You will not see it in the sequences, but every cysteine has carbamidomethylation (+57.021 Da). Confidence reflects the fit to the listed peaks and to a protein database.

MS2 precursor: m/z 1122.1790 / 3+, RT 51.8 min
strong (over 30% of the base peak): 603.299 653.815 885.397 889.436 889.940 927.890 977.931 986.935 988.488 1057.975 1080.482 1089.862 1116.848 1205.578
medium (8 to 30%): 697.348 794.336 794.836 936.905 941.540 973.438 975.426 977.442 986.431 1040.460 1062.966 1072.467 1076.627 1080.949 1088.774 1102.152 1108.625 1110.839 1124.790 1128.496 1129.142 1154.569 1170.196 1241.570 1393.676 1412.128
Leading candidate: RDPSSNDINGGM[Oxidation]EPTPSTVSTPS[Phospho]PSADLLGLR
Estimated confidence: likely
Close rivals: RDPSSNDINGGM[Oxidation]EPTPSTVSTPSPS[Phospho]ADLLGLR, unlikely
Localization is not certain.
Protein: AP-2 complex subunit alpha-1 (AP2A1, O95782)
Species: Homo sapiens
Peak annotations, taking the likeliest candidate:
mz,ion
941.540,y9
1205.578,y11
603.299,y11++
653.815,y12++
1393.676,y13
697.348,y13++
889.436,y17++
988.488,y19++
885.397,b8
794.336,b15++
936.905,b18++
986.431,b19++
1080.482,b21++
927.890,b18-H2O++
977.442,b19-H2O++
977.931,b19-NH3++
794.836,b15++ 13C
889.940,y17++ 13C
986.935,b19++ 13C

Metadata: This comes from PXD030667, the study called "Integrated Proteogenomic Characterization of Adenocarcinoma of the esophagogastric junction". In terms of species, the sample is from Homo sapiens. For digestion, trypsin was used. Analysis was carried out on autoflex.